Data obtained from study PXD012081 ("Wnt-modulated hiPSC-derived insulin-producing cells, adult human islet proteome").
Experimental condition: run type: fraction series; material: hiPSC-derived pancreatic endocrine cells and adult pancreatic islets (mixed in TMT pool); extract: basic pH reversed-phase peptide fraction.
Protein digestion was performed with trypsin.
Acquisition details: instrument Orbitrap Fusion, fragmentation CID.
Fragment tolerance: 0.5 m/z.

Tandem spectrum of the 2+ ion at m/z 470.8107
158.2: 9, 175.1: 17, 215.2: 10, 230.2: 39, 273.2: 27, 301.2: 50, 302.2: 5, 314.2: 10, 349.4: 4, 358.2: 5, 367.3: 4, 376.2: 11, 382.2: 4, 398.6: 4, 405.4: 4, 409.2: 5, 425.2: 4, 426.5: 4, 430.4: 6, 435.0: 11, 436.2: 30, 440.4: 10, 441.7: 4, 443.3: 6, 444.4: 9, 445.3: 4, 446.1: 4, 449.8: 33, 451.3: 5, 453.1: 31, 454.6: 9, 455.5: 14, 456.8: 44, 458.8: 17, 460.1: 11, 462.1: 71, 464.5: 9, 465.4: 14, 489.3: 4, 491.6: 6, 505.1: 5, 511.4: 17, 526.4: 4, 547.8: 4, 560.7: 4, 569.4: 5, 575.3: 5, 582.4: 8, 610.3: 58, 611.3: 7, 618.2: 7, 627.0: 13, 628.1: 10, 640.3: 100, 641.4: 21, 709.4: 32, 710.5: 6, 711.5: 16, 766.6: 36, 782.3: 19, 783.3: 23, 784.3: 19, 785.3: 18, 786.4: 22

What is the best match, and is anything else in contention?
#1 (tmt)-APLVVGR 95%

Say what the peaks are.
175.1 y1, 273.2 a1, 301.2 b1, 314.2 y3-NH3, 430.4 y4, 462.1 prec-H2O++, 511.4 b3, 526.4 y5-NH3, 582.4 a4, 610.3 b4, 611.3 b4 iso1, 640.3 y6, 641.4 y6 iso1, 709.4 b5, 710.5 b5 iso1, 766.6 b6

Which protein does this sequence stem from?
Glycosaminoglycan xylosylkinase (FAM20B, O75063), residues 162 to 168.

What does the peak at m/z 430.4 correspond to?
mz=430.4; ion=y4; description=the last 4 residues (VVGR), charge 1+

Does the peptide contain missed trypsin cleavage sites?
No missed sites.

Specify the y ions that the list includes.
y1, y4 and y6.